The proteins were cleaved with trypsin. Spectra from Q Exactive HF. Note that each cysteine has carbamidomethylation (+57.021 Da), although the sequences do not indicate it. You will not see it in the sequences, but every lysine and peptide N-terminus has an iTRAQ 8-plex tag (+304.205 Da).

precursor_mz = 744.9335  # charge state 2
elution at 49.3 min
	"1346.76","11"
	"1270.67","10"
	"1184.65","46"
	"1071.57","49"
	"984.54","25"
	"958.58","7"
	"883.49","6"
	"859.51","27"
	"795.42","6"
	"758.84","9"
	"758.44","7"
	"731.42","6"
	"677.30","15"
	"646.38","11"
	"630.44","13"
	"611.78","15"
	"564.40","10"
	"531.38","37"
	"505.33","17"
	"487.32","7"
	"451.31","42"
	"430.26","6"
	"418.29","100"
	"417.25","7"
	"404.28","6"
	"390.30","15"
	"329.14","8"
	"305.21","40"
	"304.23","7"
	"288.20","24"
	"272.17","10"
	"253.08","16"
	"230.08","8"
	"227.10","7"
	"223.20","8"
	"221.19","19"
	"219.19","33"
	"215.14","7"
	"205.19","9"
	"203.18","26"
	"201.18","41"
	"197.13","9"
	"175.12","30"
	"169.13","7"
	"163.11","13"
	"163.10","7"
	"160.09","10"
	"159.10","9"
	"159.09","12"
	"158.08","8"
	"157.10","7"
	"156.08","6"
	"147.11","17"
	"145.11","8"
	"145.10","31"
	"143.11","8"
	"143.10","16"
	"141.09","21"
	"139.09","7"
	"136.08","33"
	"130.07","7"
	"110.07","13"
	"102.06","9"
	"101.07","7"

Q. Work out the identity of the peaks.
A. y1 +R = 175.12, y2 +L = 288.20, y3 +E = 417.25, y6 +VLE = 758.44, y8 +PE = 984.54, y9 +S = 1071.57, b1 +I = 418.29, b2 +S = 505.33, b4 +PE = 731.42, b2-H2O = 487.32, a1 = 390.30, imm. E = 102.06

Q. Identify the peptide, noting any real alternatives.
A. ISPEVLEELR (99%)